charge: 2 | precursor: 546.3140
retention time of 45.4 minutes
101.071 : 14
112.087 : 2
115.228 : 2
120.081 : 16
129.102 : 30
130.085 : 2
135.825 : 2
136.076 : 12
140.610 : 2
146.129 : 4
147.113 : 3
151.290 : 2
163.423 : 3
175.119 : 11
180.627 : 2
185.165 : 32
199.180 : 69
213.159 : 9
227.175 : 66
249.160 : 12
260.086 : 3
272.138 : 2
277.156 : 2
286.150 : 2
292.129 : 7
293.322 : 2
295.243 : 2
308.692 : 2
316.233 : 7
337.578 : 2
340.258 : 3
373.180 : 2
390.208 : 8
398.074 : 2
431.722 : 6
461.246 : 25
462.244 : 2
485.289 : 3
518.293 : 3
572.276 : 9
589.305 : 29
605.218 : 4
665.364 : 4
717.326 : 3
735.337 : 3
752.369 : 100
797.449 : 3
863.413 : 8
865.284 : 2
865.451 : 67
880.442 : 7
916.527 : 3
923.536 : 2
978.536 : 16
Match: LLIYQATNR
Conf.: 99%
Alternatives: nothing close
Molecular formula: C49H82N14O14
Theoretical neutral mass: 1090.6135 Da
Precursor mass error: -0.0 ppm
Matched intensity: 73%
Cleavages seen: 7 of 8
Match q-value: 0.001
Neutral mass: 1090.613 Da
Order not shown by the fragments: T7-N8
Peak identities:
Imm-Q	101.071
Imm-R-17	112.087
Imm-Y	136.076
y1	175.119
a2	199.180
b2	227.175
internal IY-28	249.160
y2-17	272.138
internal IY	277.156
y5-18(2+)	286.150
internal YQ	292.129
b3	340.258
y3-17	373.180
y3	390.208
y4	461.246
internal LIYQ	518.293
y5-17	572.276
y5	589.305
y6-17	735.337
y6	752.369
y7	865.451
y8	978.536

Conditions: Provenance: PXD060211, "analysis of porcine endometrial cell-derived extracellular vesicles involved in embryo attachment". Species sampled: Sus scrofa domesticus. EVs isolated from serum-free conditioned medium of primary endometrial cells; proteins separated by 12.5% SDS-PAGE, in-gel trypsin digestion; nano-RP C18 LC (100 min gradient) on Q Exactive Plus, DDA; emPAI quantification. Experimental condition: strain: primary endometrial cells; material: extracellular vesicles from cell culture medium; medium: DMEM without fetal bovine serum. The digestion used trypsin.